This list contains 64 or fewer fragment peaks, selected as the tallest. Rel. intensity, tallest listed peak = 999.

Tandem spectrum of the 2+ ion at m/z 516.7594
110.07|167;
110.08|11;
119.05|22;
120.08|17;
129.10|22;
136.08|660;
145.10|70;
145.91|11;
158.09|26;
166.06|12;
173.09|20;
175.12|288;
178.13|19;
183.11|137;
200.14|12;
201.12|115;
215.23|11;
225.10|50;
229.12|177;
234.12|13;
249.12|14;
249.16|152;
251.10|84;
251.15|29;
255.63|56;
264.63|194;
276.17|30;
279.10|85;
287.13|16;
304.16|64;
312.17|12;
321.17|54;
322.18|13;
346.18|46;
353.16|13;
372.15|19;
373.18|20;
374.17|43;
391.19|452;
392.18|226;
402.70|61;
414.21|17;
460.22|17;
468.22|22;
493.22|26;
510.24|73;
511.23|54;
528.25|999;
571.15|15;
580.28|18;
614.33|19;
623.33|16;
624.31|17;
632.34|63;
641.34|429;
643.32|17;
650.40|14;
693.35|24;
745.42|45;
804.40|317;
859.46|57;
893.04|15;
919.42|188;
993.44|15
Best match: LDYLHSER [0.99]
Formula: C45H69N13O15
Monoisotopic mass: 1031.5036 Da
Mass error: +0.6 ppm
Intensity explained: 82%
Backbone bonds with an ion: 7 of 7
Measured neutral mass: 1031.504 Da
Order taken from the database: none
Assignments: 528.25 = y4, 136.08 = Imm-Y, 391.19 = y3, 641.34 = y5, 804.40 = y6, 175.12 = y1, 392.18 = b3, 264.63 = y4(2+), 919.42 = y7, 229.12 = b2, 110.07 = Imm-H, 201.12 = a2, 279.10 = DY internal, 251.10 = DY-28 internal, 510.24 = y4-18, 304.16 = y2, 402.70 = y6(2+), 255.63 = y4-18(2+), 321.17 = y5(2+), 225.10 = HS internal, 374.17 = b3-18, 251.15 = LH internal, 158.09 = y1-17, 373.18 = y3-18, 414.21 = YLH internal, 460.22 = y7(2+), 624.31 = b5-18, 287.13 = y2-17, 623.33 = y5-18, 312.17 = y5-18(2+)

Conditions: Origin (species): Homo sapiens. Precursor fragmentation: HCD.